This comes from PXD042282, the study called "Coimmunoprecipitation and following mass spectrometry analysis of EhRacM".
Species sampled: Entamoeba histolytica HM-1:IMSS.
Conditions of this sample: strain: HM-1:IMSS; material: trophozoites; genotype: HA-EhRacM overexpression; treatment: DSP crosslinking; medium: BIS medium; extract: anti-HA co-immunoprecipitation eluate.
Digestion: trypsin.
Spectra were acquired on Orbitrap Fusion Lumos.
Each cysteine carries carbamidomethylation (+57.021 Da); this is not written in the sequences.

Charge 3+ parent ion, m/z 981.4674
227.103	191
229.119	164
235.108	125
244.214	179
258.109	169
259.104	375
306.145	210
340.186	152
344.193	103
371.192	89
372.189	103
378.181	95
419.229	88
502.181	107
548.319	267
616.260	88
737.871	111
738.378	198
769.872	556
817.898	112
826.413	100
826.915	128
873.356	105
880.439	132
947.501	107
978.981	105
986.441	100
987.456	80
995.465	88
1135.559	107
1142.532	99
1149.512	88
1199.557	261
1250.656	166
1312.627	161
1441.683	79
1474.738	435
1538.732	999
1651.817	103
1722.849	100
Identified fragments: internal-PE (227.103); internal-LD (229.119); internal-YA (235.108); internal-EQ (258.109); b3 (259.104); internal-YAA (306.145); internal-LPE (340.186); a4 (344.193); internal-QEI (371.192); b4 (372.189); y3 (378.181); internal-IYAA (419.229); internal-DEQE (502.181); b6 (616.260); y13-CH4SO++ (737.871); y13-CH4SO++ 13C (738.378); y13++ (769.872); y14-NH3++ (817.898); y14++ (826.413); y14++ 13C (826.915); b8 (873.356); y7 (880.439); y17++ (978.981); b9 (986.441); y8 (995.465); y10-CH4SO (1135.559); y9 (1142.532); b10 (1149.512); y10 (1199.557); y12 (1441.683); y13-CH4SO (1474.738); y13 (1538.732); y14 (1651.817); y15 (1722.849)
Best candidate: SGNLDEQEIYAALPELGFDLNM(ox)KACK, probability 99%
Elemental formula: C127H200N32O44S2; Theoretical neutral mass: 2941.3838 Da; Precursor mass error: -1.2 ppm; Backbone bonds with an ion: 15 of 25; Protein: Grainin 1 (EHI_167300, C4MAF9); Location: 126-151; Protein's organism: Entamoeba histolytica